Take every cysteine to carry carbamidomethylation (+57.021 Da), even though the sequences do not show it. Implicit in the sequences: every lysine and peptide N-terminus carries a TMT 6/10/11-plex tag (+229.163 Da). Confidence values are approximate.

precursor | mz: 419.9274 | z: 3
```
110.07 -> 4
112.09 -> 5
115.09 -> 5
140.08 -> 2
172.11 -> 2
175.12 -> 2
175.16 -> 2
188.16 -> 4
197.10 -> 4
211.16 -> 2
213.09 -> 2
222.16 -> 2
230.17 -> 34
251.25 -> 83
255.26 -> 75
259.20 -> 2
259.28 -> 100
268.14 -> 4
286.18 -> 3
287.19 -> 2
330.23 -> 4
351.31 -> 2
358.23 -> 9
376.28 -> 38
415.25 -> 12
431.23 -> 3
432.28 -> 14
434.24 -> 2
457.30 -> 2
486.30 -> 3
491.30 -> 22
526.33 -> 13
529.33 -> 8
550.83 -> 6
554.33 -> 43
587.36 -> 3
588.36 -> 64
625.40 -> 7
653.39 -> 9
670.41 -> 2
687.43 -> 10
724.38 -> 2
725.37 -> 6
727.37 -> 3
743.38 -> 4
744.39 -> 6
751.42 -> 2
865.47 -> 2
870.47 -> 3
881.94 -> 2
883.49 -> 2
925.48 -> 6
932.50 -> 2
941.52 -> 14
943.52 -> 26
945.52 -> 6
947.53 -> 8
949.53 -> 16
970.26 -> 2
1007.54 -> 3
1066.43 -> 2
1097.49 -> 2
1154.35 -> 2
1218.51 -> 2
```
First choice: GAGRVPDK
Reliability: high
Chemical formula: C49[13C]8H98N14[15N]2O15
Precursor error: -0.2 ppm
Share of listed intensity explained: 35%
Residues the ladder does not order: none
Peak annotations: 112.09 = Imm-R-NH3, 230.17 = intact tag, 259.20 = a(1), 286.18 = b(4)++, 287.19 = b(1), 330.23 = a(2), 358.23 = b(2), 376.28 = y(1), 415.25 = b(3), 491.30 = y(2), 554.33 = b(4)-NH3, 588.36 = y(3), 653.39 = b(5)-NH3, 687.43 = y(4)

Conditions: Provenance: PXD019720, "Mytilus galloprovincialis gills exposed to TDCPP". Source organism: Mytilus galloprovincialis. The sample: run type: fraction series; material: gills; mixed conditions: control, solvent control (acetone) and TDCPP 10 µg/L at 7 and 28 days; extract: high pH reversed-phase peptide fraction; fraction: fraction 5. Enzymatic digestion was performed using trypsin. Tandem mass spectra were obtained on LTQ Orbitrap Elite.